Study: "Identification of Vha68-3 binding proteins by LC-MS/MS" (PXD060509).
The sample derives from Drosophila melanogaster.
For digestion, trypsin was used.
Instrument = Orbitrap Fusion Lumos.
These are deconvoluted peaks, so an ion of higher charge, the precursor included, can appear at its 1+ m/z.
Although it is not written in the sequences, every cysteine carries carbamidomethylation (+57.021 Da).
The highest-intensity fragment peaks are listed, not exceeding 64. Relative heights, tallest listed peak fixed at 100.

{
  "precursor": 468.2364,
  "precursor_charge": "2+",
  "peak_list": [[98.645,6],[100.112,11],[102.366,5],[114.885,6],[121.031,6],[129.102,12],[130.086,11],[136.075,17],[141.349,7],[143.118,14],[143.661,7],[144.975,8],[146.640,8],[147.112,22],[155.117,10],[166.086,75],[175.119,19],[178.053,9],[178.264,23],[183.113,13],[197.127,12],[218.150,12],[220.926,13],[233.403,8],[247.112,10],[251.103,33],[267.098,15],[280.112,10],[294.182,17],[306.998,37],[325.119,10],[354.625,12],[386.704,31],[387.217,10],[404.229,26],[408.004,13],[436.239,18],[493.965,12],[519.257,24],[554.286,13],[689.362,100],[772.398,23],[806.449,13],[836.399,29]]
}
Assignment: VM[+15.9949]GIDWAK - 0.99
Modified residues: oxidation on M2; Formula: C42H66N10O12S; Precursor error: +0.0 ppm; Bonds covered: 6 of 7; Observed mass: 934.458 Da; Stretches of unproven order: G3-I4
Fragment annotation:
- 689.36: y6
- 836.40: y7
- 404.23: y3
- 519.26: y4
- 772.40: y7-CH4SO
- 147.11: y1
- 436.24: precursor-CH4SO++
- 183.11: b2-CH4SO
- 129.10: y1-H2O
- 218.15: y2
- 130.09: y1-NH3
- 247.11: b2